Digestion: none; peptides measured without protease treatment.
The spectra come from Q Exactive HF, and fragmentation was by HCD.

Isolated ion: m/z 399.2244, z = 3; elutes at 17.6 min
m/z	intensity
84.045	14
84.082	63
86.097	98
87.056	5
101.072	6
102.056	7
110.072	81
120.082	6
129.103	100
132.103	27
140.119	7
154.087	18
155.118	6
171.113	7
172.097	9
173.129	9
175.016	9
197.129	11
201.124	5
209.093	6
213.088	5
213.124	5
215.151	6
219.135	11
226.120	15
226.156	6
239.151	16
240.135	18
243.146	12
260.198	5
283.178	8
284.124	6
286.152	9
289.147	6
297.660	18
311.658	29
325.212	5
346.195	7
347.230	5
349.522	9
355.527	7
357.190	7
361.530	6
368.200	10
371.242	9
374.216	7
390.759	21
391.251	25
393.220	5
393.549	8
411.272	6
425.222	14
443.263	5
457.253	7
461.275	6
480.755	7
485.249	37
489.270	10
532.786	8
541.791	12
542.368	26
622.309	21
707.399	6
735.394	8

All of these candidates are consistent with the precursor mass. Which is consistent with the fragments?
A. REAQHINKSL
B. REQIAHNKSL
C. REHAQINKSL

Answer: A

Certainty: 0.99
Assignments: 84.045 = imm. E-H2O | 84.082 = imm. K-NH3 | 86.097 = imm. L/I | 87.056 = imm. N | 101.072 = imm. Q | 102.056 = imm. E | 110.072 = imm. H | 132.103 = y1 | 201.124 = y2-H2O | 215.151 = int(NK-CO) | 219.135 = y2 | 243.146 = int(NK) | 286.152 = b2 | 311.658 = b5^2 | 347.230 = y3 | 357.190 = b3 | 368.200 = b6^2 | 393.220 = precursor-H2O^3 | 393.549 = precursor-NH3^3 | 425.222 = b7^2 | 443.263 = y4-H2O | 457.253 = a4 | 461.275 = y4 | 480.755 = b8-NH3^2 | 485.249 = b4 | 489.270 = b8^2 | 532.786 = b9^2 | 622.309 = b5 | 707.399 = a6 | 735.394 = b6